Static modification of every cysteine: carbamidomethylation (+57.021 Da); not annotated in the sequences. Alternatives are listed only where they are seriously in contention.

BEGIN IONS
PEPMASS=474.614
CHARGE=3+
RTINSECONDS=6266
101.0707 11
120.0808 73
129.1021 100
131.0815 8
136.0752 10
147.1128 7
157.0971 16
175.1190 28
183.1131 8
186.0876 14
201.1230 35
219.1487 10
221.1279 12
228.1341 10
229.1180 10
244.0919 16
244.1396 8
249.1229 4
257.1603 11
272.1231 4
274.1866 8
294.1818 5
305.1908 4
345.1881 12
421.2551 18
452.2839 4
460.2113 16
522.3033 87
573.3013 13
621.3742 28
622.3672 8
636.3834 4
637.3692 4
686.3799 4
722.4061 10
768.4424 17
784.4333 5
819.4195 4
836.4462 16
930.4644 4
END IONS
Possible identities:
#1 QKLVGQFVTFVR | 0.99
Modified residues: none
Elemental formula: C67H108N18O16
Calculated mass: 1420.8191 Da
Matched intensity: 73%
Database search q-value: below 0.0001
Annotation:
- y1, 175.1190
- y2, 274.1866
- y3, 421.2551
- y4, 522.3033
- y5, 621.3742
- y6, 768.4424
- b2, 257.1603
- b2-H2O(2+), 120.0808
- b4-NH3, 452.2839
- b6-H2O, 636.3834
- b6-NH3, 637.3692
- b7-NH3, 784.4333
- a1, 101.0707
- VG-CO internal, 129.1021
- VG internal, 157.0971
- VT-H2O internal, 183.1131
- GQ internal, 186.0876
- VT internal, 201.1230
- TF-CO internal, 221.1279
- TF internal, 249.1229

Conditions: The sample is from Caenorhabditis elegans. The study asks how C. elegans encodes a learned salt concentration, and seeks neuronal targets of the kinase PKC-1. Neuron-specific proteins were biotinylated by pan-neuronal TurboID and enriched with streptavidin. Total and phosphopeptide profiles were then compared between pkc-1 loss-of-function mutants and worms expressing gain-of-function pkc-1 pan-neuronally, in triplicate. Young adult worms sonicated in PTS buffer; biotinylated proteins enriched on streptavidin agarose; reduced, alkylated, trypsin digested, detergent removed, C18 desalted. Sample details: material: whole animals, neuronal proteins labelled by TurboID; genotype: pan-neuronal pkc-1(A160E) gain of function; pan-neuronal TurboID; time: young adult; extract: streptavidin-enriched proteins, total peptides. Proteins were digested with trypsin. MS/MS on Q Exactive HF, fragmentation by HCD.